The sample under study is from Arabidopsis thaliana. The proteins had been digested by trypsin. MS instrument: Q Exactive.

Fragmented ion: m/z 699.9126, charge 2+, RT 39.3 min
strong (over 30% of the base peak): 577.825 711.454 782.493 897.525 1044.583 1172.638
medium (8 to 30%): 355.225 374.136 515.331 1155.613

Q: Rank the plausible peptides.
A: ILQFDAPVLINR
Match probability: 99%

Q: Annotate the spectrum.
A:
y(4)+ 515.331
y(10)-H2O++ 577.825
y(6)+ 711.454
y(7)+ 782.493
y(8)+ 897.525
y(9)+ 1044.583
y(10)-NH3+ 1155.613
y(10)+ 1172.638

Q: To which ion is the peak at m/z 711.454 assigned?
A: Identity of m/z 711.454: y(6)+ - the last 6 residues (PVLINR), charge 1+.

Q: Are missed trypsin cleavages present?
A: No site was missed.

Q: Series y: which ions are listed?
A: y4, y6, y7, y8, y9 and y10.